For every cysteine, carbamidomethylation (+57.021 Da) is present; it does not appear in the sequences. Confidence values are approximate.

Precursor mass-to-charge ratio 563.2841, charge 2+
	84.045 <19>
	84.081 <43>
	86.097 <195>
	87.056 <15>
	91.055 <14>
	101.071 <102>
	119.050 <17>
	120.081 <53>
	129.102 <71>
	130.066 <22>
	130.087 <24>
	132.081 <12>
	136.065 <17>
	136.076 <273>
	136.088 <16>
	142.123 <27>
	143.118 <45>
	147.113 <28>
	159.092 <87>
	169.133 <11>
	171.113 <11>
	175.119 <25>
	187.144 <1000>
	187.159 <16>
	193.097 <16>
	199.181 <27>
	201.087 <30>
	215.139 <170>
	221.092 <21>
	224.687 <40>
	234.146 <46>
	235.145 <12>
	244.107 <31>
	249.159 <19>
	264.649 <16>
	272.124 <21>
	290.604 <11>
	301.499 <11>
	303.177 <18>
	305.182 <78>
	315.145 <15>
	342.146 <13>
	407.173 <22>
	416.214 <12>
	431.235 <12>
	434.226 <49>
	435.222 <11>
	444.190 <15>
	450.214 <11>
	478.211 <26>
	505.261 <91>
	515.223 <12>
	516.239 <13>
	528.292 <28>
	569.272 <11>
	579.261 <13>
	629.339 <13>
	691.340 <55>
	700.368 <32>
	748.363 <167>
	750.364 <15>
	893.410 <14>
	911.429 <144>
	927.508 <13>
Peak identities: 147.113 y1, 234.146 y2, 305.182 y3, 434.226 y4, 505.261 y5, 691.340 y6, 748.363 y7, 911.429 y8, 215.139 b2, 435.222 b4, 129.102 y1-H2O, 130.087 y1-NH3, 416.214 y4-H2O, 893.410 y8-H2O, 187.144 a2, 193.097 YG-CO internal, 201.087 AE internal, 221.092 YG internal, 244.107 GW internal, 272.124 AEA internal, 315.145 GWA internal, 407.173 YGW internal, 444.190 GWAE internal, 478.211 YGWA internal, 84.045 immonium E-H2O, 84.081 immonium K-NH3, 86.097 immonium L/I, 136.076 immonium Y, 159.092 immonium W
Proposed peptide: TLYGWAEASK (confidence 99%)
PTMs: none; Monoisotopic mass: 1124.5502 Da; Mass error: +3.0 ppm; Explained intensity: 79%; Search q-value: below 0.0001

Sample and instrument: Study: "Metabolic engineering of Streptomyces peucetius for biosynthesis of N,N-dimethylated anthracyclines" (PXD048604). Taxon: Streptomyces peucetius subsp. caesius. Protease: trypsin. Acquired on Q Exactive HF with HCD.